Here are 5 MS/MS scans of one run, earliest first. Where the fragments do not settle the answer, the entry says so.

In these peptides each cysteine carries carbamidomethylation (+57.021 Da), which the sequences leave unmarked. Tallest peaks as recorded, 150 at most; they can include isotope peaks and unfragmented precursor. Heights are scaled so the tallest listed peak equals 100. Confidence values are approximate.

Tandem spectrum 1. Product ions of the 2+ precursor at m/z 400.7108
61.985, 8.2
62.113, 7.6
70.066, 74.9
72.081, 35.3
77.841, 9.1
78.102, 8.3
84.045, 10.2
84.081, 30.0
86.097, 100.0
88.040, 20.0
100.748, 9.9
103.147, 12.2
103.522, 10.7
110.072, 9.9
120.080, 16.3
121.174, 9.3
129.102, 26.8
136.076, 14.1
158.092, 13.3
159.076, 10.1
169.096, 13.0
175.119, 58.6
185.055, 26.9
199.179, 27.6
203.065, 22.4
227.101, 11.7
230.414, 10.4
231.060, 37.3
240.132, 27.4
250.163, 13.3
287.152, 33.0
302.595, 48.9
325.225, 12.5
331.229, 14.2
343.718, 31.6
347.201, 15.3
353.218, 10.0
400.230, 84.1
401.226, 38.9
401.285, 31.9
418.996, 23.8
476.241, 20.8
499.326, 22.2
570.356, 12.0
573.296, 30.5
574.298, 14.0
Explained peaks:
70.07 → immonium P
84.08 → immonium K-NH3
86.10 → immonium L/I
88.04 → a1
129.10 → y1-H2O
203.07 → a2
231.06 → b2
240.13 → internal APA
250.16 → y5++
331.23 → y3
353.22 → internal PAAL
499.33 → y5
570.36 → y6
Best candidate: DDAPAALK
Confidence: probable, 85%

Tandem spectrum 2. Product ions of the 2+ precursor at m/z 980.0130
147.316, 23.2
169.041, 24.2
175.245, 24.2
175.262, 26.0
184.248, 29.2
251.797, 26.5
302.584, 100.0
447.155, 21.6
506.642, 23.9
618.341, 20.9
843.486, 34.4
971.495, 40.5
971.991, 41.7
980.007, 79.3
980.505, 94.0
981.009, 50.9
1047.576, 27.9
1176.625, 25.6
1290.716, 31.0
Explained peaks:
618.34 → y5
843.49 → y7
971.50 → p-NH3++
971.99 → p-NH3++ isotope
980.01 → p++
980.51 → p++ isotope
981.01 → p++ 2nd isotope
1047.58 → y9
1176.63 → y10
Best candidate: AINNEQLEGFPKKDEVK
Confidence: probable, 90%

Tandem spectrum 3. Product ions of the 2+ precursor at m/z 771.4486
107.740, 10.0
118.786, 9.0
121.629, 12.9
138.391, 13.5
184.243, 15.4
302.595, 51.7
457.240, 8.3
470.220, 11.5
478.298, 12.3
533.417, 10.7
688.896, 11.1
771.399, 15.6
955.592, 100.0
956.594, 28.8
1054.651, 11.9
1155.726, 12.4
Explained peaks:
470.22 → b5-H2O
478.30 → y8++
955.59 → y8
956.59 → y8 isotope
1054.65 → y9
1155.73 → y10
Best candidate: VASETVPEILSLRK
Confidence: possible, 60%

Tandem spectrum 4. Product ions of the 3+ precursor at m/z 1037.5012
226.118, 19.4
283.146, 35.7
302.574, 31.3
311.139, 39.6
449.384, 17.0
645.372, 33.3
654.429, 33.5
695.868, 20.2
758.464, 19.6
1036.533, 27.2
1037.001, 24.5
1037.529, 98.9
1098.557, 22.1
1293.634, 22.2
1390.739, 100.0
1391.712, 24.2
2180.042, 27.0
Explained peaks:
283.15 → a2
311.14 → b2
645.37 → y5
695.87 → y12++
758.46 → y6
1390.74 → y12
Best candidate: YFIEEFEGLDYNTVPSDSFVLPSWKK
Confidence: possible, 60%

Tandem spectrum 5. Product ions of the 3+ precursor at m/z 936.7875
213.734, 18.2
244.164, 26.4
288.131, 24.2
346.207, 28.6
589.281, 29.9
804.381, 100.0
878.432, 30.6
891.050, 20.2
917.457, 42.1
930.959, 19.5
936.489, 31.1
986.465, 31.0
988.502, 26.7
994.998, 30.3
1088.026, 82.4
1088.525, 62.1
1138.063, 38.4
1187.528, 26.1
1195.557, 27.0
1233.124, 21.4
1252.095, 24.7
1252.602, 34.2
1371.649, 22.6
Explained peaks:
288.13 → b3-H2O
346.21 → y3
589.28 → y5
804.38 → y7
917.46 → y8
986.47 → y18-NH3++
988.50 → y9
995.00 → y18++
1088.03 → y19++
1088.53 → y19++ isotope
1252.10 → y22++
1252.60 → y22++ isotope
Best candidate: ASFNDVWETVRGEVETAISQNEAQK
Confidence: probable, 90%

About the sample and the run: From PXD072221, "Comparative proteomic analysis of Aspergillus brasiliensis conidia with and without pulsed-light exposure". The sample was taken from Aspergillus brasiliensis CBS 101740. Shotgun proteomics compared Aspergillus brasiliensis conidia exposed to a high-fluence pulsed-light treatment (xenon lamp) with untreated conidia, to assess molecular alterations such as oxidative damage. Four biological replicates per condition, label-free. The digestion used trypsin. For these measurements the instrument was Q Exactive HF.